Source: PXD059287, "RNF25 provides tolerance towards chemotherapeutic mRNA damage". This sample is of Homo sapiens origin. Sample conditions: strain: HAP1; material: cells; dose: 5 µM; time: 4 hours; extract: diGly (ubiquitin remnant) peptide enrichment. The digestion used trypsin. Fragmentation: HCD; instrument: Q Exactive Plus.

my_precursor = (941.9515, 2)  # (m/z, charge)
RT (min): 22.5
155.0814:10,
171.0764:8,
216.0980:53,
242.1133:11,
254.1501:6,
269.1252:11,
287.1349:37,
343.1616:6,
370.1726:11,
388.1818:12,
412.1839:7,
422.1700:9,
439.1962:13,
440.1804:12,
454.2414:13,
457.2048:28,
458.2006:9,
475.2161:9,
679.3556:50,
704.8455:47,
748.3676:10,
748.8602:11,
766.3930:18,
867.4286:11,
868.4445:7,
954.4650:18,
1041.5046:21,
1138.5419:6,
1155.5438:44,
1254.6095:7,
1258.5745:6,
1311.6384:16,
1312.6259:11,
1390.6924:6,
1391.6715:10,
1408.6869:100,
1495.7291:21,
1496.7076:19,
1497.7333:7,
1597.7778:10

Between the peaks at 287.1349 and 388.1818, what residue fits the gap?
Gap of 101.0469 observed, consistent with residue mass 101.0477 for threonine (T).

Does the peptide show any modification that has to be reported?
Yes, modified as follows: a SILAC label on K19.

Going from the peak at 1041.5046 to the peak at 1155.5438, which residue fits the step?
The gap is 114.0392, which matches asparagine (N), residue mass 114.0429.

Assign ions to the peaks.
ion	m/z
int. PG	155.0814
b2	216.0980
int. SPG	242.1133
int. PGV	254.1501
b3-H2O	269.1252
b3	287.1349
int. TSPG	343.1616
b4-H2O	370.1726
b4	388.1818
y4	454.2414
b5-H2O	457.2048
b5	475.2161
y6	679.3556
y14^2	704.8455
y15^2	748.3676
y7	766.3930
y8	867.4286
y9	954.4650
y10	1041.5046
y11	1155.5438
y12	1254.6095
y13	1311.6384
y14-H2O	1390.6924
y14-NH3	1391.6715
y14	1408.6869
y15	1495.7291

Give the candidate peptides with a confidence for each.
TNATSPGVNSSTSPQSTDK[+4.0251]
Match probability: 99%

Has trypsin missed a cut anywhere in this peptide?
Zero.

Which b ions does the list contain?
b2, b3, b4 and b5.

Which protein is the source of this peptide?
SLIT-ROBO Rho GTPase-activating protein 2 (SRGAP2, O75044), residues 1049 to 1067.

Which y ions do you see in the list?
y4, y6, y7, y8, y9, y10, y11, y12, y13, y14 and y15.